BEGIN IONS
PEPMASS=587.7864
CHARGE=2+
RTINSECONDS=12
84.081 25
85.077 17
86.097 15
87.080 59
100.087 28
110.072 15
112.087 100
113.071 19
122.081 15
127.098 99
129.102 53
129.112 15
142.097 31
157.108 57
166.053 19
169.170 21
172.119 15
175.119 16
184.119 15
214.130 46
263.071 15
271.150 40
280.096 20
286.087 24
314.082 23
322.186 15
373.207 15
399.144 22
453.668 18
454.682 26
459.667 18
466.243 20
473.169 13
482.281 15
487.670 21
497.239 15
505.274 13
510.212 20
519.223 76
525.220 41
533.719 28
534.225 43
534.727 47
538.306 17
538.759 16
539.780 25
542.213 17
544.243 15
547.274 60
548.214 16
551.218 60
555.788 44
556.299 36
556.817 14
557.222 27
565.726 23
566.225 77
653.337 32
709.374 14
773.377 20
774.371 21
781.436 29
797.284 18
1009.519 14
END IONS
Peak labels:
- 166.053: y1
- 280.096: y2
- 214.130: b2
- 653.337: b5
- 781.436: b6
- 1009.519: b8
- 263.071: y2-NH3
- 555.788: precursor-CH4SO++
- 84.081: immonium K-NH3
- 86.097: immonium L/I
- 112.087: immonium R-NH3
- 129.112: immonium R
Possible sequences:
#1 GRYYLKNNM[Oxidation] (90%)
Chemical formula: C51H79N15O15S
Monoisotopic mass: 1173.5601 Da
Precursor error: -1.6 ppm
Explained intensity: 20%
Bond coverage: 5 of 8
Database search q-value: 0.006

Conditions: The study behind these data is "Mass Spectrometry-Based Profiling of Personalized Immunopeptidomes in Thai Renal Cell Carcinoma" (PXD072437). organism=Homo sapiens. Experimental condition: material: kidney tumour tissue; clinical group: renal cell carcinoma; extract: HLA class I immunopeptides (W6/32 immunoprecipitation); fraction: 1. The analysis was done without digesting the sample with a protease. Data acquired on Q Exactive HF.